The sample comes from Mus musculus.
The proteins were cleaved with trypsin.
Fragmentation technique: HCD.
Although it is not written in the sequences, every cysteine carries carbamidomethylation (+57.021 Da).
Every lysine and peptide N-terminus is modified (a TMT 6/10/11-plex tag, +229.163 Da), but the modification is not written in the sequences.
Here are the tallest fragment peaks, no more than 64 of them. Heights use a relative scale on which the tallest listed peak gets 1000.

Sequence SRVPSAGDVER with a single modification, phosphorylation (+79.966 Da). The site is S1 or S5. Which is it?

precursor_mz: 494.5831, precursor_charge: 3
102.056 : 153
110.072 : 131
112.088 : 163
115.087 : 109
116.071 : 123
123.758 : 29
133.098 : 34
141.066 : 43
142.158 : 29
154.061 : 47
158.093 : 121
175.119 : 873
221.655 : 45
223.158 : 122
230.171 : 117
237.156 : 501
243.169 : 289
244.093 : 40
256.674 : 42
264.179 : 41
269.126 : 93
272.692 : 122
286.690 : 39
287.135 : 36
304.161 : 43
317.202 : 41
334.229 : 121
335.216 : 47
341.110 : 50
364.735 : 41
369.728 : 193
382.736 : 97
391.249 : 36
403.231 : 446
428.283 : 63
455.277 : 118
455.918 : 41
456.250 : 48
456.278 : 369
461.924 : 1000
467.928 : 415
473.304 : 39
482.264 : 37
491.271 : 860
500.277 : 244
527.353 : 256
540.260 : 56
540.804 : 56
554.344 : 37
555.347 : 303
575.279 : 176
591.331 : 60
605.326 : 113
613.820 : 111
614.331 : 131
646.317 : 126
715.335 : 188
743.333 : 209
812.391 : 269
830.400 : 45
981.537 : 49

The evidence from b2^2 at 237.156, b1 at 317.202 and b4^2 at 335.216 fits S5 and not S1. Site = S5; peptide = SRVPS[+79.9663]AGDVER.

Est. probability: 99%
Annotation: Imm-E = 102.06; Imm-R-NH3 = 112.09; y1-NH3 = 158.09; y1 = 175.12; cleaved tag = 230.17; b2^2 = 237.16; int. AGD = 244.09; b3^2 = 286.69; y2-NH3 = 287.14; y2 = 304.16; b1 = 317.20; b4^2 = 335.22; b5-H3PO4^2 = 369.73; y3 = 403.23; b2-NH3 = 456.28; precursor-H3PO4^3 = 461.92; b2 = 473.30; b8-H3PO4^2 = 491.27; b8^2 = 540.26; b9-H3PO4^2 = 540.80; b3-NH3 = 555.35; y5 = 575.28; b10-H3PO4^2 = 605.33; y6 = 646.32; y7-H3PO4 = 715.34; y8-H3PO4 = 812.39; b8-H3PO4 = 981.54